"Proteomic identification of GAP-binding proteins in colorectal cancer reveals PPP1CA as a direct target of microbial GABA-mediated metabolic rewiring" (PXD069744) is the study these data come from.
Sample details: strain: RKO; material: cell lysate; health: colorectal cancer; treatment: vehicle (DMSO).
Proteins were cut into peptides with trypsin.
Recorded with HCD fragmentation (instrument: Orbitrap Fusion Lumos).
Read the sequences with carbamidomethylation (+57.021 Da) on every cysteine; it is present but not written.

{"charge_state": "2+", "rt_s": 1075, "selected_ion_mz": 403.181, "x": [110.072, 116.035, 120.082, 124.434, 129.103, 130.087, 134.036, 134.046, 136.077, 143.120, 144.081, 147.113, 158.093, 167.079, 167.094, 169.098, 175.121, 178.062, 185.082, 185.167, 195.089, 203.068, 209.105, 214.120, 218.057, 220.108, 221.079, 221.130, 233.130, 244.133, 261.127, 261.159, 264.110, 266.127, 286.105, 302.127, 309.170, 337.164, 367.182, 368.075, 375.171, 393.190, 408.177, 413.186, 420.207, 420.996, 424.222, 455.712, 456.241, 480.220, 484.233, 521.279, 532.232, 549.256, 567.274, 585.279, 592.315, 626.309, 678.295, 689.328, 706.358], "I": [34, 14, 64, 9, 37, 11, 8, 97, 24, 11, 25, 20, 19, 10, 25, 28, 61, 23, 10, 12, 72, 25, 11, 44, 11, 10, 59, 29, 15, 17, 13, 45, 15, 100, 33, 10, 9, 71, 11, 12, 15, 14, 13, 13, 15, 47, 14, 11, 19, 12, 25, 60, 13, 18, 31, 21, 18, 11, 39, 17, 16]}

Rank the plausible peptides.
GHAAFTSD - 0.99

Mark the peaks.
110.072  imm. H
116.035  y1-H2O
120.082  imm. F
134.046  y1
167.094  a2
195.089  b2
203.068  y2-H2O
221.079  y2
266.127  b3
309.170  a4
337.164  b4
456.241  a5
484.233  b5
567.274  b6-H2O
585.279  b6

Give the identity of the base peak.
That's b3 at m/z 266.127, in other words the first 3 residues (GHA), charge 1+.

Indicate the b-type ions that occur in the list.
b2, b3, b4, b5 and b6.

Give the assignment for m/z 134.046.
The m/z 134.046 peak is y1, meaning the last residue (D), charge 1+.